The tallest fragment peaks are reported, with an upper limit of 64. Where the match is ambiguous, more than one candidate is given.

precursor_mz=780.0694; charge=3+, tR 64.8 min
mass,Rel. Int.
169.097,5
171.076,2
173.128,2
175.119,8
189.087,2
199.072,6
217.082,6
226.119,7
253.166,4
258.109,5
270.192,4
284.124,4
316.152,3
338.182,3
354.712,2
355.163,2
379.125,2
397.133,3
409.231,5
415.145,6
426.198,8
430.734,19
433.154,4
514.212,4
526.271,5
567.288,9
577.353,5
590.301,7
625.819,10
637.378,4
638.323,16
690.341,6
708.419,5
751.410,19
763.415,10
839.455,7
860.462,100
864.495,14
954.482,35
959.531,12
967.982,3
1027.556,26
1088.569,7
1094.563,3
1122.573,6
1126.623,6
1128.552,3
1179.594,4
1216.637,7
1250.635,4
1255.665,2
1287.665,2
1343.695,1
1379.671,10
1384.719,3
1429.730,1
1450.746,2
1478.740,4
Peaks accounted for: 169.097 [PA internal], 175.119 [y1], 226.119 [PAG internal], 253.166 [b2-NH3], 258.109 [GAE internal], 270.192 [b2], 284.124 [DPA internal], 354.712 [b7 2+], 355.163 [PGEA internal], 426.198 [PAGAE internal], 430.734 [y8 2+], 526.271 [b10 2+], 590.301 [b12 2+], 625.819 [b13 2+], 637.378 [b6], 690.341 [b14 2+], 708.419 [b7], 763.415 [y7], 839.455 [b8], 860.462 [y8], 954.482 [b9], 959.531 [y9], 1088.569 [y10], 1122.573 [b11], 1179.594 [b12], 1216.637 [y12], 1250.635 [b13], 1287.665 [y13], 1379.671 [b14], 1384.719 [y14], 1450.746 [a15], 1478.740 [b15]
Suggested sequence: LRPAAQAMDPAGAEVPGEAFLAR, 99%
Theoretical neutral mass: 2337.1899 Da
Mass error: -1.5 ppm
Explained intensity: 67%
Cleavages seen: 13 of 22
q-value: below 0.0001
From protein: Serine/threonine-protein kinase 35 (Stk35, Q80ZW0)
Location: 169-191
Order taken from the database: L1-R2, P3-Q6, G17-A22

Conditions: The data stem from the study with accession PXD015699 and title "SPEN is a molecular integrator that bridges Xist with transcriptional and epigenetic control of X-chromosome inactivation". Source species: Mus musculus. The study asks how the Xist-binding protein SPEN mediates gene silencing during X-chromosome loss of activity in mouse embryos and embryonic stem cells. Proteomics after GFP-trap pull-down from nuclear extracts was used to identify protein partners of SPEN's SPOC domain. The sample: material: nuclear extract; extract: GFP-trap immunoprecipitate. The protease here was trypsin. Acquisition: HCD on Q Exactive HF-X.